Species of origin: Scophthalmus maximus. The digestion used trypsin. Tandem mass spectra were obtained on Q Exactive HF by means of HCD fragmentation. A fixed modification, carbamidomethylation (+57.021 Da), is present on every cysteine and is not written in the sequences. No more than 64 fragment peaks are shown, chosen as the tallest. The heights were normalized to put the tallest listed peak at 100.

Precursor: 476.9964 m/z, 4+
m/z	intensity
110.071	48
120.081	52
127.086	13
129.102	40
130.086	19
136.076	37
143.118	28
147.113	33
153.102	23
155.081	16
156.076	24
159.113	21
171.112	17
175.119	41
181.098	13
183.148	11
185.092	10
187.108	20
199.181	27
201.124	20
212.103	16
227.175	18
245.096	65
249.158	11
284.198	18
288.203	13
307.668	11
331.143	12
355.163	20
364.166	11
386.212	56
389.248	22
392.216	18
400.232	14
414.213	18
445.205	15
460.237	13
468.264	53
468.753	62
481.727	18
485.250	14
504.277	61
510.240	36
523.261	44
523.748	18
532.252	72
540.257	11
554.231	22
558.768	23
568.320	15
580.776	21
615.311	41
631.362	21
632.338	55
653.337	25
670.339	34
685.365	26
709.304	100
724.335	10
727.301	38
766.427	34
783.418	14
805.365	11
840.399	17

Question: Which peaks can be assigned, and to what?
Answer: 110.071 immonium H, 136.076 immonium Y, 175.119 y1, 249.158 a2, 288.203 y2, 307.668 y5-18^2+, 389.248 y3, 414.213 b3, 481.727 b8^2+, 485.250 b4, 504.277 y4, 532.252 b9^2+, 580.776 b10^2+, 615.311 y5-17, 632.338 y5, 653.337 y11-18^2+

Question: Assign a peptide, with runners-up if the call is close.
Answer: YLHAPDHQTPIQDTLR - almost certain

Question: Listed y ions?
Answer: y1, y2, y3, y4 and y5.